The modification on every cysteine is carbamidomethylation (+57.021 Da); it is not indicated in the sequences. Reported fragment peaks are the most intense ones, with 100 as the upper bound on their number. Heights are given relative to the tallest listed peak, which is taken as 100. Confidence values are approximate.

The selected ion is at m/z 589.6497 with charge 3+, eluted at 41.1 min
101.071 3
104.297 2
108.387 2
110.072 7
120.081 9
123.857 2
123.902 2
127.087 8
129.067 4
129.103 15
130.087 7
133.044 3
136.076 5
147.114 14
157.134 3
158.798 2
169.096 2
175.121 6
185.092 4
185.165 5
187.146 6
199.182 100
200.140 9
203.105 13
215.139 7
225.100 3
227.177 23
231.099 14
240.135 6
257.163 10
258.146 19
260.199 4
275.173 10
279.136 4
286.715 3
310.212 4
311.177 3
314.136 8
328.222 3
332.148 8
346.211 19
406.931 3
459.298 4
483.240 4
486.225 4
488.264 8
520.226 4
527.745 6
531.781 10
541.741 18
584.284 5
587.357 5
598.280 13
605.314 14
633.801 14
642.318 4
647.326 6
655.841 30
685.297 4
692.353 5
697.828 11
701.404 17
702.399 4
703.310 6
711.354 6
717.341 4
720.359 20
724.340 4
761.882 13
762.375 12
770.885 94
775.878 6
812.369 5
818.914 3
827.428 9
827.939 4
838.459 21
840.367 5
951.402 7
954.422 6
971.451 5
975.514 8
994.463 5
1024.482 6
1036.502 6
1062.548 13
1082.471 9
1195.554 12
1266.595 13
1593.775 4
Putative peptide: LITQ(deam)TFSHHNQLAQK (confidence 99%)
Modified residues: deamidation on Q4
Chemical formula: C78H123N23O24
Monoisotopic mass: 1765.9111 Da
Precursor error: +9.1 ppm
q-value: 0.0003
Protein's organism: Homo sapiens
Residues the ladder does not order: none
Assigned peaks: [(147.114, "y(1)"), (275.173, "y(2)"), (346.211, "y(3)"), (459.298, "y(4)"), (587.357, "y(5)"), (701.404, "y(6)"), (838.459, "y(7)"), (975.514, "y(8)"), (488.264, "y(8)²⁺"), (1062.548, "y(9)"), (531.781, "y(9)²⁺"), (605.314, "y(10)²⁺"), (655.841, "y(11)²⁺"), (720.359, "y(12)²⁺"), (770.885, "y(13)²⁺"), (827.428, "y(14)²⁺"), (227.177, "b(2)"), (328.222, "b(3)"), (129.103, "y(1)-H2O"), (130.087, "y(1)-NH3"), (257.163, "y(2)-H2O"), (258.146, "y(2)-NH3"), (647.326, "y(11)-NH3²⁺"), (761.882, "y(13)-H2O²⁺"), (762.375, "y(13)-NH3²⁺"), (818.914, "y(14)-NH3²⁺"), (310.212, "b(3)-H2O"), (199.182, "a(2)"), (187.146, "internal-IT-CO"), (203.105, "internal-TQ(deam)-CO"), (215.139, "internal-IT"), (225.100, "internal-SH"), (231.099, "internal-TQ(deam)"), (314.136, "internal-TQ(deam)T-H2O"), (332.148, "internal-TQ(deam)T"), (101.071, "Imm-Q"), (110.072, "Imm-H"), (120.081, "Imm-F")]

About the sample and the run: The origin of the sample is Homo sapiens. Digestion enzyme: trypsin. Recorded with HCD fragmentation (instrument: Orbitrap Fusion Lumos).